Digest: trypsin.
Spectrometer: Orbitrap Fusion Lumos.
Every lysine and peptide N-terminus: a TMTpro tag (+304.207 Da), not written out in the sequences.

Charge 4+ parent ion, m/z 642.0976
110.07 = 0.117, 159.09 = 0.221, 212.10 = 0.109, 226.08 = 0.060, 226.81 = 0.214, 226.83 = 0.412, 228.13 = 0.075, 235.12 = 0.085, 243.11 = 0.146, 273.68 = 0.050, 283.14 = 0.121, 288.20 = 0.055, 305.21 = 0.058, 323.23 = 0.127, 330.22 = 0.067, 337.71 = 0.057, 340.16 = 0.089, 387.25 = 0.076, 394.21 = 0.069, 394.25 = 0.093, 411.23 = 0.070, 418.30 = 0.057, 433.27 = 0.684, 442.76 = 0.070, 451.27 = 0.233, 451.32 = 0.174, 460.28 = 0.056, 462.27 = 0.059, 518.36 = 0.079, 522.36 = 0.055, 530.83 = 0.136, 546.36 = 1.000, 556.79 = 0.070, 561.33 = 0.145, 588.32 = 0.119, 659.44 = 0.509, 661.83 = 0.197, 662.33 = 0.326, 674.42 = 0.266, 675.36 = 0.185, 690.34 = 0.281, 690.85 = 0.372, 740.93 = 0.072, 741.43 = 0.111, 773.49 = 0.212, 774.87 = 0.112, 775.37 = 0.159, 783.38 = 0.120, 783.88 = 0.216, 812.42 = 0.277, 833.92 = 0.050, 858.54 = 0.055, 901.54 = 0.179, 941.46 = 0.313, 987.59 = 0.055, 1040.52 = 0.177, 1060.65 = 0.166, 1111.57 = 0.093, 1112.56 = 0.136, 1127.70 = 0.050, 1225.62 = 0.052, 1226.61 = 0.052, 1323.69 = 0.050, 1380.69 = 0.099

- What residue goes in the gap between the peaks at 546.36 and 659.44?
  Here the gap is 113.08, a match for leucine or isoleucine (L/I) with its residue mass of 113.08.

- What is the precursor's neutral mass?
  2564.361 Da, where the mass equals 4 times (m/z − 1.00728).

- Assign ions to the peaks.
  288.20 -> y2 +LR; 588.32 -> y4 +HY; 675.36 -> y5 +S; 812.42 -> y6 +H; 941.46 -> y7 +E; 1040.52 -> y8 +V; 1111.57 -> y9 +A; 1225.62 -> y10 +N; 661.83 -> y11^2 +P; 690.34 -> y12^2 +G; 783.38 -> y13^2 +W; 433.27 -> b1 +Q; 546.36 -> b2 +L; 659.44 -> b3 +L; 773.49 -> b4 +N; 901.54 -> b5 +Q; 774.87 -> y13-17^2; 518.36 -> a2; 212.10 -> PN internal; 228.13 -> LN internal; 243.11 -> NQ internal; 283.14 -> PNA internal; 340.16 -> GPNA internal; 110.07 -> immonium H; 159.09 -> immonium W; 305.21 -> cleaved tag; 690.85 -> y12^2 13C; 775.37 -> y13-17^2 13C; 783.88 -> y13^2 13C; 1226.61 -> y10 13C

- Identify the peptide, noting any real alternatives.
  QLLNQVWGPNAVEHSHYLR
Probability correct: 0.99